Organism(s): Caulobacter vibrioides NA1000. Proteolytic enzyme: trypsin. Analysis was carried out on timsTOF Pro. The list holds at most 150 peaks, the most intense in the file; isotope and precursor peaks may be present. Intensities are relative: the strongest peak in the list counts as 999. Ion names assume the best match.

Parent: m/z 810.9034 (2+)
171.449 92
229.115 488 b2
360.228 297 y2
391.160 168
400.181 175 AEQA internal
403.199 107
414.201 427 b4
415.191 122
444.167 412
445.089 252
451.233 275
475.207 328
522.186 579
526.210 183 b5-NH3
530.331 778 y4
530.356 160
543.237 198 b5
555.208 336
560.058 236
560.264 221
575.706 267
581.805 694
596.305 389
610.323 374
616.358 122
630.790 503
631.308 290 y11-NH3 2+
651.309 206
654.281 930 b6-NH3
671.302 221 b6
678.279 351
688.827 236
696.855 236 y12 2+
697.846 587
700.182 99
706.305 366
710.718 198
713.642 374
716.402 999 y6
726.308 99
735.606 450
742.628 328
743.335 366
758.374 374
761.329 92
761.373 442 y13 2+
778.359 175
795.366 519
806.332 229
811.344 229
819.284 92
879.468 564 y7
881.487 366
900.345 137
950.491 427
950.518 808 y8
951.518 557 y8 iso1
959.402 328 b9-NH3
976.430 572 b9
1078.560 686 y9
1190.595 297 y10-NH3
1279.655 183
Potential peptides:
#1 VENAEQAYADAVK(cam)R - 70%
Observed mass: 1619.792 Da